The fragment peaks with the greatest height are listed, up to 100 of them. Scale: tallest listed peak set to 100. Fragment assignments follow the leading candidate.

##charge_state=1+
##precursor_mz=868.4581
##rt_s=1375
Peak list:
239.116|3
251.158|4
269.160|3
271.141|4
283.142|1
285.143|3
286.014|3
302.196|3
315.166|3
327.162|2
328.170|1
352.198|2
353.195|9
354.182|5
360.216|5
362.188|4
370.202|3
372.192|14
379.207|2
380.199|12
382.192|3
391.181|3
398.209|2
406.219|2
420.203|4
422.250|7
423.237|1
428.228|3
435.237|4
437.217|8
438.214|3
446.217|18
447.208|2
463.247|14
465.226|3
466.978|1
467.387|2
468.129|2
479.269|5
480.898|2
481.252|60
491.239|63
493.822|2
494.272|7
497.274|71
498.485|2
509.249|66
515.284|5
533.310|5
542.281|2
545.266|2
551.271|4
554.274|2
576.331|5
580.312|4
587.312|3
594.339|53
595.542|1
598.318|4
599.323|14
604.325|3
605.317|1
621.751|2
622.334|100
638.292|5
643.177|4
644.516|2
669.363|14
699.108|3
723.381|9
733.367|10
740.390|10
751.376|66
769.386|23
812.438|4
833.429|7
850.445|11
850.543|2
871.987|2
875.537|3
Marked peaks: 239.12 (internal TH), 271.14 (b4), 315.17 (internal AAAT), 352.20 (internal THL), 354.18 (b5-H2O), 360.22 (y3), 362.19 (internal HLE-H2O), 372.19 (b5), 380.20 (internal HLE), 423.24 (internal ATHL), 479.27 (y4-H2O), 481.25 (a6), 491.24 (b6-H2O), 497.27 (y4), 509.25 (b6), 580.31 (y5-H2O), 594.34 (a7), 598.32 (y5), 604.33 (b7-H2O), 622.33 (b7), 669.36 (y6), 723.38 (a8), 733.37 (b8-H2O), 740.39 (y7), 751.38 (b8), 850.45 (prec-H2O)
Candidate: GAAATHLEV (confidence 99%)
Modifications: none | Formula: C37H61N11O13 | Monoisotopic mass: 867.4450 Da | Error: +6.7 ppm | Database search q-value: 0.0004 | Order taken from the database: G1-A2

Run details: Organism(s): Homo sapiens. Experimental condition: material: pancreatic islets; clinical group: non-diabetic donor; treatment: none (untreated); extract: HLA class I-bound peptides (W6/32 immunoprecipitation). Keep in mind that nobody digested this sample with a protease before measuring it. Run on timsTOF SCP.